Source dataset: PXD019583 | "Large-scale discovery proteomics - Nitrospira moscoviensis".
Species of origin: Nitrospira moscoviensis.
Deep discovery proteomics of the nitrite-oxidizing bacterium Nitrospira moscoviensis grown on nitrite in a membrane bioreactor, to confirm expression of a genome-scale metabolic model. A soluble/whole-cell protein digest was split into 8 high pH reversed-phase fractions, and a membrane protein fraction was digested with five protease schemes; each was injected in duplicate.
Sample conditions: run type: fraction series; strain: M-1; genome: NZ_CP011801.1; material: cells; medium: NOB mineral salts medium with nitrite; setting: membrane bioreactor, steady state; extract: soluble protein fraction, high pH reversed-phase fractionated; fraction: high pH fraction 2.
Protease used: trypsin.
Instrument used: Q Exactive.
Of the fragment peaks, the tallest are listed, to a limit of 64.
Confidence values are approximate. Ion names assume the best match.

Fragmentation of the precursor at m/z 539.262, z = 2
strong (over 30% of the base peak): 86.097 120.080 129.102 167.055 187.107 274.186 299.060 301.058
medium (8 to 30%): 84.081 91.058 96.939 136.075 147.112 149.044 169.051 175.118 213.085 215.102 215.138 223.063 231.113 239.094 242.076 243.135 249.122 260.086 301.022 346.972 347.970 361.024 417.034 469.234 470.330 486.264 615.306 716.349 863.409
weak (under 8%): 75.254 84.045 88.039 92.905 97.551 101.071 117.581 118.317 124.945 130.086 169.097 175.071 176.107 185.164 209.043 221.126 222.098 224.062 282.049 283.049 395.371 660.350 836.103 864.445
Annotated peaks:
- y1 +R, 175.118
- y2 +V, 274.186
- y4 +PD, 486.264
- y5 +E, 615.306
- y6 +T, 716.349
- b2 +DV, 215.102
- y4-NH3, 469.234
- a1, 88.039
- a2, 187.107
- imm. E-H2O, 84.045
- imm. F, 120.080
Leading candidate: DVFTEPDVR, 0.99
Explained intensity: 30% | Cleavages seen: 6 of 8 | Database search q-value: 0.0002 | Protein: Putative 2,5-diketo-D-gluconic acid reductase (NITMOv2_2022, A0A0K2GC65) | Position in protein: 212-220 | Neutral mass: 1076.509 Da | Order not shown by the fragments: D1-V2, P6-D7